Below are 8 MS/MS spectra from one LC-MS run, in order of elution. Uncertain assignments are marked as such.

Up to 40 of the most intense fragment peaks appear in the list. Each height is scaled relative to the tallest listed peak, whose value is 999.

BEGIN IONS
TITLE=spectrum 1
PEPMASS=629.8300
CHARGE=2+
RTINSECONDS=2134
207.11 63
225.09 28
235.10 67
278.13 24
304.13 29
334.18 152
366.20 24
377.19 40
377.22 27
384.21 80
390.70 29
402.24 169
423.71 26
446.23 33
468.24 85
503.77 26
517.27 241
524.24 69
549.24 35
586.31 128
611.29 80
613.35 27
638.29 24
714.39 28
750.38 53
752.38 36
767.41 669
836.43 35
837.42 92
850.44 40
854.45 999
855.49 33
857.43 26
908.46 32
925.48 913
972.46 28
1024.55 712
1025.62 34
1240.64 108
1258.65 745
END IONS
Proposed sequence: SFVASHLDNIR [high]
Precursor mass error: -0.9 ppm
Share of listed intensity explained: 86%
Measured neutral mass: 1257.645 Da
Order not shown by the fragments: H6-L7, N9-R11
Peak annotations: 207.11 -> a2 | 235.10 -> b2 | 334.18 -> b3 | 384.21 -> y6(2+) | 402.24 -> y3 | 503.77 -> y9-H2O(2+) | 517.27 -> y4 | 586.31 -> y10(2+) | 611.29 -> b6-H2O | 750.38 -> y6-NH3 | 767.41 -> y6 | 836.43 -> y7-H2O | 837.42 -> y7-NH3 | 854.45 -> y7 | 908.46 -> y8-NH3 | 925.48 -> y8 | 1024.55 -> y9 | 1258.65 -> precursor

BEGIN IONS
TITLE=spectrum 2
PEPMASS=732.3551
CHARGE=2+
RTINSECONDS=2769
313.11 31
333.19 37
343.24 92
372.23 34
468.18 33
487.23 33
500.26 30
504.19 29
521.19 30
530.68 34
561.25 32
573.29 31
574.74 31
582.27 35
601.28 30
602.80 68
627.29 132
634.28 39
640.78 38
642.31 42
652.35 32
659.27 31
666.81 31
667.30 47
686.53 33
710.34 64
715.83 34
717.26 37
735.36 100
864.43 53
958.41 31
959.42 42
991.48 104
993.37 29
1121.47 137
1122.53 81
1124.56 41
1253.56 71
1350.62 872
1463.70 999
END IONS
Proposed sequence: IPMMQQDNYPVK [high]
Precursor mass error: +0.5 ppm
Share of listed intensity explained: 74%
Measured neutral mass: 1462.696 Da
Order not shown by the fragments: D7-N8, P10-K12
Peak annotations: 343.24 -> y3 | 573.29 -> a5 | 601.28 -> b5 | 627.29 -> y10(2+) | 666.81 -> y11-H2O(2+) | 667.30 -> y11-NH3(2+) | 735.36 -> y6 | 958.41 -> b8 | 991.48 -> y8 | 1121.47 -> b9 | 1122.53 -> y9 | 1253.56 -> y10 | 1350.62 -> y11 | 1463.70 -> precursor

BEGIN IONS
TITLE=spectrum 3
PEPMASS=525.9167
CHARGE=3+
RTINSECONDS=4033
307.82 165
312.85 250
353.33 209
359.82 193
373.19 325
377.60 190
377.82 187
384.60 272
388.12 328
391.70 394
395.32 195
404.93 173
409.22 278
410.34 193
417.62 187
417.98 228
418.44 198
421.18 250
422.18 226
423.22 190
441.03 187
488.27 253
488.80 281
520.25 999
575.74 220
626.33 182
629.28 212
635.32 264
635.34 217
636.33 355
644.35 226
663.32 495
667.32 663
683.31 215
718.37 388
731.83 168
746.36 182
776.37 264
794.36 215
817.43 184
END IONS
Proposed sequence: FDRPFM(ox)VFVMDR [fairly high]
Precursor mass error: -5.8 ppm
Share of listed intensity explained: 24%
Measured neutral mass: 1574.728 Da
Order not shown by the fragments: F1-F5, M6-V7, M10-R12
Peak annotations: 421.18 -> y3 | 520.25 -> y4 | 663.32 -> b5 | 667.32 -> y5 | 746.36 -> b6-CH4SO

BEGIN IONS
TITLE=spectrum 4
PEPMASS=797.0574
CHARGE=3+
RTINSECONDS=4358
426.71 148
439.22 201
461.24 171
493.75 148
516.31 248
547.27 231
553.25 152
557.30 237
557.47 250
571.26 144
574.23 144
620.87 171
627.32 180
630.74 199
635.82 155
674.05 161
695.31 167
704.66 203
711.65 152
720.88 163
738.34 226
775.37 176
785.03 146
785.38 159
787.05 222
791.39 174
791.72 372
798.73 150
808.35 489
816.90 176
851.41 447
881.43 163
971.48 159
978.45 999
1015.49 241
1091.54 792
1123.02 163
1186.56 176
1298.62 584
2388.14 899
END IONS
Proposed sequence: MHGINGQLYGNLLGLNM(ox)EVGDK [fairly high]
Precursor mass error: -2.6 ppm
Share of listed intensity explained: 42%
Measured neutral mass: 2388.150 Da
Order not shown by the fragments: M1-I4, G6-Q7, Y9-L12, G14-L15, N16-M17, E18-K22
Peak annotations: 439.22 -> b4 | 547.27 -> y5 | 553.25 -> b5 | 738.34 -> b7 | 791.39 -> precursor-NH3(3+) | 808.35 -> y7 | 851.41 -> b8 | 881.43 -> y16-H2O(2+) | 978.45 -> y9 | 1091.54 -> y10 | 1298.62 -> b12

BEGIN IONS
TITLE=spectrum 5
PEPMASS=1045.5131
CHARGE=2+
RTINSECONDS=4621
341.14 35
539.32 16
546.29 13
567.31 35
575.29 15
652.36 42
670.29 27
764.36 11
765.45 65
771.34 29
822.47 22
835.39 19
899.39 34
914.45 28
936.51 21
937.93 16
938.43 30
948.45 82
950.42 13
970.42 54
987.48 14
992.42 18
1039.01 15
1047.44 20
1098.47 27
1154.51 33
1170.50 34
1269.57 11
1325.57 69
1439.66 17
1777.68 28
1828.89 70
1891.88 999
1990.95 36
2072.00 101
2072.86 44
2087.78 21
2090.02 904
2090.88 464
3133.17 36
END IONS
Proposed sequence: VVPGADLIGNGFDAM(ox)AEELR [high]
Precursor mass error: -1.6 ppm
Share of listed intensity explained: 66%
Measured neutral mass: 2089.012 Da
Order not shown by the fragments: P3-L7, G11-F12, M15-A16, E17-R20
Peak annotations: 341.14 -> int PGAD | 546.29 -> y4 | 567.31 -> int PGADLI | 652.36 -> b7 | 764.36 -> y6 | 765.45 -> b8 | 822.47 -> b9 | 835.39 -> y7 | 936.51 -> b10 | 937.93 -> y18-NH3(2+) | 938.43 -> y18-NH3(2+) 13C | 950.42 -> y8 | 1154.51 -> y10 | 1325.57 -> y12 | 1891.88 -> y18 | 1990.95 -> y19 | 2090.02 -> precursor
Probably co-isolated: VLTTC(cam)C(cam)GEAEAQTC(cam)FDTK, 2+, precursor 1045.94. Ions: 670.29 -> y5 | 771.34 -> y6 | 899.39 -> y7 | 970.42 -> y8 | 992.42 -> b9 | 1170.50 -> y10 | 1777.68 -> y15

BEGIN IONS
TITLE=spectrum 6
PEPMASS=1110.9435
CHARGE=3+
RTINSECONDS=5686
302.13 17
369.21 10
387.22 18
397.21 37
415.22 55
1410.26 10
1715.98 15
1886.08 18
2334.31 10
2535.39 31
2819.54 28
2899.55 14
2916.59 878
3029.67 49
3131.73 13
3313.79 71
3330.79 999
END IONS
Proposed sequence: EATIPGNLNSYTIAGLRPGITYEGQLISILR [low]
Measured neutral mass: 3329.809 Da
Peak annotations: 302.13 -> b3 | 369.21 -> int TIPG | 387.22 -> a4 | 397.21 -> b4-H2O | 415.22 -> b4 | 1715.98 -> y15 | 1886.08 -> y17 | 2334.31 -> y21 | 2535.39 -> y23 | 2819.54 -> y26 | 2899.55 -> y27-NH3 | 2916.59 -> y27 | 3029.67 -> y28 | 3330.79 -> precursor

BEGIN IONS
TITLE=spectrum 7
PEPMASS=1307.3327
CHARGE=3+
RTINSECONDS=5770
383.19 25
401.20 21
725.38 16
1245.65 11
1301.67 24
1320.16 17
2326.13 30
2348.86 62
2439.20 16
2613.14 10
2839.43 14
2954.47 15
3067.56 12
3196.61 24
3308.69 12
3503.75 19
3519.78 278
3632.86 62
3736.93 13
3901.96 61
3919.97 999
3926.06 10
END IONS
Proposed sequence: DATLPNLQLDSISLLGVNGAHC(cam)TPVGTTSAFAIYQFK [fairly high]
Precursor mass error: -1.6 ppm
Share of listed intensity explained: 87%
Measured neutral mass: 3918.976 Da
Order not shown by the fragments: D1-T3, P5-N6, S11-I12, S13-L14, G16-K37
Peak annotations: 383.19 -> b4-H2O | 401.20 -> b4 | 725.38 -> b7 | 1320.16 -> y25(2+) | 2326.13 -> y22 | 2439.20 -> y23 | 2839.43 -> y27 | 2954.47 -> y28 | 3067.56 -> y29 | 3308.69 -> y31 | 3519.78 -> y33 | 3632.86 -> y34 | 3919.97 -> precursor

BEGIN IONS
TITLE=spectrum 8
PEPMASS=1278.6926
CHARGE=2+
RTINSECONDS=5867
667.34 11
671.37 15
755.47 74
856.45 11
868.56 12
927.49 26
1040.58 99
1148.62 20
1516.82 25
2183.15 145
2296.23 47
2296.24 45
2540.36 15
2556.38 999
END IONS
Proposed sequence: FLLPAEGQALPLC(cam)YDIPVALSLR [fairly high]
Precursor mass error: -4.5 ppm
Share of listed intensity explained: 95%
Measured neutral mass: 2555.371 Da
Order not shown by the fragments: F1-L2, P4-E6, G7-Q8, P11-D15, P17-R23
Peak annotations: 671.37 -> b6 | 755.47 -> y7 | 856.45 -> b8 | 868.56 -> y8 | 927.49 -> b9 | 1040.58 -> b10 | 1148.62 -> y21(2+) | 1516.82 -> y13 | 2183.15 -> y20 | 2296.24 -> y21 | 2556.38 -> precursor

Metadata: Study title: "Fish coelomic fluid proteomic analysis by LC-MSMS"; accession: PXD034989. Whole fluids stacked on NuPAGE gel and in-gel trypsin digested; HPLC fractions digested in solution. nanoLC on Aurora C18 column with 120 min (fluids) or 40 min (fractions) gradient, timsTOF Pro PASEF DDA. Proteins were proteolysed with trypsin. Spectra from timsTOF Pro.